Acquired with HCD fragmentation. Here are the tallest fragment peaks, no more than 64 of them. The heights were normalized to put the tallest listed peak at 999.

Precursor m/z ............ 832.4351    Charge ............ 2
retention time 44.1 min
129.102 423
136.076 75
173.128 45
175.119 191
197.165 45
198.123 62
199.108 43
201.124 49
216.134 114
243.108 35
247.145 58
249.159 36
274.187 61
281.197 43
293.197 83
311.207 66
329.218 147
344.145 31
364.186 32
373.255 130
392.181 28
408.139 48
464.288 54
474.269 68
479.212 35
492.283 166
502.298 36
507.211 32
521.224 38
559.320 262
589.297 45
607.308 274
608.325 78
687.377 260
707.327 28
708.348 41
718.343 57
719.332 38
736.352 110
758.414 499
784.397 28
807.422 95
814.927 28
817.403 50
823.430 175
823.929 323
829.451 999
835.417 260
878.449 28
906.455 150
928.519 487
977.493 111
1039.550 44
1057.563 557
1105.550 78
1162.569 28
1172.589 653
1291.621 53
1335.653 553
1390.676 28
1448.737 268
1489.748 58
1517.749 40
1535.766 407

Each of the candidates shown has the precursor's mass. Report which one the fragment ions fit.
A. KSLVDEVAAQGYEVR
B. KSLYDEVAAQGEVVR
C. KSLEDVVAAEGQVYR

B fits best. Count of matched b and y ions: 9 for A, 27 for B and 7 for C.

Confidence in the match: 0.99
Interpreted peaks:
136.076,Y immonium
173.128,int SL-CO
175.119,y1
198.123,b2-H2O
199.108,b2-NH3
201.124,int SL
216.134,b2
274.187,y2
311.207,b3-H2O
329.218,b3
344.145,int DEV
364.186,int SLY
373.255,y3
392.181,int LYD
408.139,int YDE
464.288,a4
474.269,b4-H2O
479.212,int SLYD
492.283,b4
502.298,y4
507.211,int YDEV
521.224,int LYDE
559.320,y5
589.297,b5-H2O
607.308,b5
687.377,y6
718.343,b6-H2O
736.352,b6
758.414,y7
807.422,a7
817.403,b7-H2O
823.430,prec-H2O^2+
823.929,prec-NH3^2+
829.451,y8
835.417,b7
906.455,b8
928.519,y9
977.493,b9
1039.550,y10-H2O
1057.563,y10
1105.550,b10
1162.569,b11
1172.589,y11
1291.621,b12
1335.653,y12
1390.676,b13
1448.737,y13
1489.748,b14
1517.749,y14-H2O
1535.766,y14